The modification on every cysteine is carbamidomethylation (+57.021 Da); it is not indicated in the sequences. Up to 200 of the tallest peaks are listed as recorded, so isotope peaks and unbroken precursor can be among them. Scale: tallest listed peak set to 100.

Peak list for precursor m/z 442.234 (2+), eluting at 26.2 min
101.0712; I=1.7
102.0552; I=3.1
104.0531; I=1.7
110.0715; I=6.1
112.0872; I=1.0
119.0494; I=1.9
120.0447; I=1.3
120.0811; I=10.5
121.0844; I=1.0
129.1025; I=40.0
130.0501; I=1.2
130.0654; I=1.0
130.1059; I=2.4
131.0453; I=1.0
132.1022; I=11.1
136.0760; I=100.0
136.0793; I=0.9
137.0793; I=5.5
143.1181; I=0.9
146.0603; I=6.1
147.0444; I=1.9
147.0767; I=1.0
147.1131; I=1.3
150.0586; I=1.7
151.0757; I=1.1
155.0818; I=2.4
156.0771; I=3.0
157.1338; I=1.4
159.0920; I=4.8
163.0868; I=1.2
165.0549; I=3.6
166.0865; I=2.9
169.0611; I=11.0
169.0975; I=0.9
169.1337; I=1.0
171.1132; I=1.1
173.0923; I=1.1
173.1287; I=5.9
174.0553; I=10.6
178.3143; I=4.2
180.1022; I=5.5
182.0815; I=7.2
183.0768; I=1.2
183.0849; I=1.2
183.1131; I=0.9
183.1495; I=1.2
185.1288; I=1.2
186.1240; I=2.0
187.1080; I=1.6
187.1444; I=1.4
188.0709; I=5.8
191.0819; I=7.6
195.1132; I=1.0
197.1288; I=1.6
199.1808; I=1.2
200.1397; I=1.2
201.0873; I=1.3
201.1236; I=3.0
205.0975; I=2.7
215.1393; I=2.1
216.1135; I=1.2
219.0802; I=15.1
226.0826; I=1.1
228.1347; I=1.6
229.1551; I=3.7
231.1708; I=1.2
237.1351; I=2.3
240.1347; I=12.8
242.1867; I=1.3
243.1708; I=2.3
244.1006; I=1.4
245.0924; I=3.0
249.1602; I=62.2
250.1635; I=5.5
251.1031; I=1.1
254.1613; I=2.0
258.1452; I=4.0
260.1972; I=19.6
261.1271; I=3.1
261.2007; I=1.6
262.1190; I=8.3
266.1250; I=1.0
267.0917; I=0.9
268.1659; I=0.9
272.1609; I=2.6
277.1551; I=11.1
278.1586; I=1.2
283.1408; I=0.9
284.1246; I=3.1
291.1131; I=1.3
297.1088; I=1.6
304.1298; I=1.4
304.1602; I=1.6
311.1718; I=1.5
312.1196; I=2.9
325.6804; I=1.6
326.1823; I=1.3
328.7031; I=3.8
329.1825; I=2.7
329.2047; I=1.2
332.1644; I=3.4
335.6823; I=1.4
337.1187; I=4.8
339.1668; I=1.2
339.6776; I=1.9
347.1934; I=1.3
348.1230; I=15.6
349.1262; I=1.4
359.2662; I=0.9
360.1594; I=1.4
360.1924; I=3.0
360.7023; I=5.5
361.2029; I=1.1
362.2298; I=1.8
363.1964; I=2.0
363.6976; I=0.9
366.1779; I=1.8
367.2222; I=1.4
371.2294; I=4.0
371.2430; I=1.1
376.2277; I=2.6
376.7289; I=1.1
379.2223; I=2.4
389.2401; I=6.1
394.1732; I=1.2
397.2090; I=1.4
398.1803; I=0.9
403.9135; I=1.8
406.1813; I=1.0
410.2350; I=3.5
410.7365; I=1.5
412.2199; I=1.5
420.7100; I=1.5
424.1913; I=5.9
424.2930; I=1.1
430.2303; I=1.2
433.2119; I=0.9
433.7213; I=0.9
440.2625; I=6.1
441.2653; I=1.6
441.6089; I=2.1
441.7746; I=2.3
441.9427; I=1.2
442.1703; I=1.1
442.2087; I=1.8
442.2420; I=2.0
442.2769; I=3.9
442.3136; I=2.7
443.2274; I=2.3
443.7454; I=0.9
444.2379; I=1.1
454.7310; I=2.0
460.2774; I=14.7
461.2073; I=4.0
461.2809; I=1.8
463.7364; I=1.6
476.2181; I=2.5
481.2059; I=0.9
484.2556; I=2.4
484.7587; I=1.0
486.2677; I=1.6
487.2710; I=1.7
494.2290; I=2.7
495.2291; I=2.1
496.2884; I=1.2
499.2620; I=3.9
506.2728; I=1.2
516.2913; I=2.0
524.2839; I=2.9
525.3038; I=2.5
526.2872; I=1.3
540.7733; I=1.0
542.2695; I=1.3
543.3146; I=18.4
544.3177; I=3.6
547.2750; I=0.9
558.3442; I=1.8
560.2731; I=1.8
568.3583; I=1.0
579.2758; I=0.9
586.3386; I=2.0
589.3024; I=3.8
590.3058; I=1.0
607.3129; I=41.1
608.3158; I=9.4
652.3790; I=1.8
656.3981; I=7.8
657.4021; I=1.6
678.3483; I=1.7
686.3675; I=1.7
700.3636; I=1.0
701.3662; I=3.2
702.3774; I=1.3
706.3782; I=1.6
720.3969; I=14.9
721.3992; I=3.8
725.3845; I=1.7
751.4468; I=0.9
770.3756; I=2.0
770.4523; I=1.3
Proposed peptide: YLM(ox)AEKL
Conf.: 0.99
Explained intensity: 56%
Protein's organism: Homo sapiens
Neutral mass: 882.453 Da
Peptide ends: one end was not made by the enzyme
Order not shown by the fragments: none
What each peak is: y1 +L 132.1022, y2 +K 260.1972, y3 +E 389.2401, y4 +A 460.2774, y5 +M(ox) 607.3129, y5++ 304.1602, y6 +L 720.3969, y6++ 360.7023, b2 +YL 277.1551, b3 +M(ox) 424.1913, y2-H2O 242.1867, y2-NH3 243.1708, y3-H2O 371.2294, y5-CH4SO 543.3146, y5-H2O 589.3024, y5-CH4SO++ 272.1609, y6-CH4SO 656.3981, y6-CH4SO++ 328.7031, b3-CH4SO 360.1924, b3-H2O 406.1813, b5-CH4SO 560.2731, a2 249.1602, precursor-CH4SO++ 410.2350, precursor-NH3++ 433.7213, int AE-CO 173.0923, int AE-H2O 183.0768, int AE 201.0873, int M(ox)A 219.0802, int EK-H2O 240.1347, int EK 258.1452, int LM(ox) 261.1271, int AEK-H2O 311.1718, int AEK 329.1825, int LM(ox)A 332.1644, int M(ox)AE 348.1230, int LM(ox)AE 461.2073, int M(ox)AEK 476.2181, immonium E 102.0552, immonium M 104.0531, immonium Y 136.0760, immonium Y isotope 137.0793, a2 isotope 250.1635, y2 isotope 261.2007, b2 isotope 278.1586, y6-CH4SO++ isotope 329.2047, int M(ox)AE isotope 349.1262, y6++ isotope 361.2029, precursor-CH4SO++ isotope 410.7365, y4 isotope 461.2809, y5-CH4SO isotope 544.3177, y5-H2O isotope 590.3058, y5 isotope 608.3158, y6-CH4SO isotope 657.4021, y6 isotope 721.3992

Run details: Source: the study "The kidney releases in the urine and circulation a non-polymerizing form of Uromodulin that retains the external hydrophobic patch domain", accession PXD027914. The material is from Homo sapiens. The sample: method: Orbitrap Fusion Lumos, chymotrypsin digest, EThcD. Protein digestion was performed with chymotrypsin. Fragmentation | HCD.